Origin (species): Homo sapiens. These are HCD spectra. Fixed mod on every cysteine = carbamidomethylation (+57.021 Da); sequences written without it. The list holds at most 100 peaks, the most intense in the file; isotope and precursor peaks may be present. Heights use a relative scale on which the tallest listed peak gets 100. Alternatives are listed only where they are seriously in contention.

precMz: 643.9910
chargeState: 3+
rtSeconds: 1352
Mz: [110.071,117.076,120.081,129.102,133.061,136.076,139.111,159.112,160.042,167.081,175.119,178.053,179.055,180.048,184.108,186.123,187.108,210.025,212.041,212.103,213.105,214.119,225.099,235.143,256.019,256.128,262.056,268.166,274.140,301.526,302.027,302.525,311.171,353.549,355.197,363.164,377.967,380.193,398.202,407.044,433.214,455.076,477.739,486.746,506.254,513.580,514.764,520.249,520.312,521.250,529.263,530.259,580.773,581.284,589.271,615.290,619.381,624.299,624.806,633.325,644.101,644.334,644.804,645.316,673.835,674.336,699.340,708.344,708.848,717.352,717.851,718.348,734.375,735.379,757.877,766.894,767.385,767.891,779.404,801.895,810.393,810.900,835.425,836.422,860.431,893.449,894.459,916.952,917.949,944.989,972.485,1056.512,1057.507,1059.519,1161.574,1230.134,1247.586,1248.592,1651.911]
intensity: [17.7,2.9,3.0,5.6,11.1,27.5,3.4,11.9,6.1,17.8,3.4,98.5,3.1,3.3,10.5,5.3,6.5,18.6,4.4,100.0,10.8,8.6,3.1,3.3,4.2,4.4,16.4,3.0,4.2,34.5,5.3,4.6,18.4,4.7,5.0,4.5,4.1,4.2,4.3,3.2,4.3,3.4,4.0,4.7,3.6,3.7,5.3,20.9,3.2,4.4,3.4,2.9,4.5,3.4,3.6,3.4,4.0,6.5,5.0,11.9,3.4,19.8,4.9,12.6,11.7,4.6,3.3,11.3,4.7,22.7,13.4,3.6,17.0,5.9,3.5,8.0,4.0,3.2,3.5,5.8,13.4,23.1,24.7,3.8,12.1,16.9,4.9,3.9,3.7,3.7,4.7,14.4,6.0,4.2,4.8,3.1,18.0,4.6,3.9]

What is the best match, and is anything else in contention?
PNVSVSVSTSHTTISGGGSR [very strong]

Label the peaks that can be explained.
110.071 imm. H | 159.112 internal-VS-CO | 175.119 y(1) | 184.108 a(2) | 186.123 internal-NV-CO | 187.108 internal-VS | 212.103 b(2) | 213.105 b(2) iso1 | 214.119 internal-NV | 225.099 internal-SH | 256.128 internal-SVS-H2O | 274.140 internal-SVS | 311.171 b(3) | 380.193 b(4)-H2O | 398.202 b(4) | 433.214 y(5) | 477.739 y(10)-H2O++ | 486.746 y(10)++ | 520.249 y(6) | 521.250 y(6) iso1 | 530.259 y(11)++ | 615.290 y(13)-H2O++ | 624.299 y(13)++ | 624.806 y(13)++ iso1 | 633.325 y(7) | 673.835 y(14)++ | 674.336 y(14)++ iso1 | 708.344 y(15)-H2O++ | 708.848 y(15)-H2O++ iso1 | 717.352 y(15)++ | 717.851 y(15)++ iso1 | 718.348 y(15)++ iso2 | 734.375 y(8) | 735.379 y(8) iso1 | 757.877 y(16)-H2O++ | 766.894 y(16)++ | 801.895 y(17)-NH3++ | 810.393 y(17)++ | 810.900 y(17)++ iso1 | 835.425 y(9) | 836.422 y(9) iso1 | 916.952 y(19)++ | 972.485 y(10) | 1059.519 y(11) | 1247.586 y(13) | 1248.592 y(13) iso1